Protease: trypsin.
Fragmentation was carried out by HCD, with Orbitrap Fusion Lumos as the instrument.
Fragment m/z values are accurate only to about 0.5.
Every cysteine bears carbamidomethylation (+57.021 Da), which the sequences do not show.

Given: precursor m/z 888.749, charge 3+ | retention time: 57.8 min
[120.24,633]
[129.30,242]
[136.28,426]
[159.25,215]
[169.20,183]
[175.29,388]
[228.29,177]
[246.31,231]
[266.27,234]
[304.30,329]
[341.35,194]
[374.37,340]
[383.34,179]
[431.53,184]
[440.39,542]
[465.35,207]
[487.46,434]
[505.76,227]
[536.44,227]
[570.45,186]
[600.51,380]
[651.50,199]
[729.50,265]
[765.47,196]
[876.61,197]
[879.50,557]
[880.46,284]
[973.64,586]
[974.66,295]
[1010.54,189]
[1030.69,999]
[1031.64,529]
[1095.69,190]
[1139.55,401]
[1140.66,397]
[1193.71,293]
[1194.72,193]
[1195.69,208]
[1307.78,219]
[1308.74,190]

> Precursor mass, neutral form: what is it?
The calculation (m/z − 1.00728) × 3 returns 2663.225 Da.

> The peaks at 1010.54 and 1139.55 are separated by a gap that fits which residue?
The peaks are 129.01 apart, matching glutamate (E) with residue mass 129.04.

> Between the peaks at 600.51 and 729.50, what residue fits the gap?
The residue matching the gap of 128.99 is glutamate (E), residue mass 129.04.

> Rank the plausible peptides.
HQQAADNNMEFANYGPFELLQAR
Estimated confidence: 99%

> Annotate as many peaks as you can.
1030.69 [y9] | 120.24 [imm F] | 973.64 [y8] | 879.50 [b8] | 440.39 [b8(2+)] | 1031.64 [y9 M+1] | 487.46 [y4] | 136.28 [imm Y] | 1139.55 [b10] | 175.29 [y1] | 600.51 [y5] | 374.37 [y3] | 974.66 [y8 M+1] | 1193.71 [y10] | 880.46 [b8 M+1] | 729.50 [y6] | 266.27 [b2] | 246.31 [y2] | 536.44 [b5] | 505.76 [b9(2+)] | 1307.78 [y11] | 465.35 [b4] | 651.50 [b6] | 876.61 [y7] | 765.47 [b7] | 1194.72 [y10 M+1] | 1308.74 [y11 M+1] | 1010.54 [b9] | 570.45 [b10(2+)] | 383.34 [b7(2+)] | 228.29 [y2-H2O]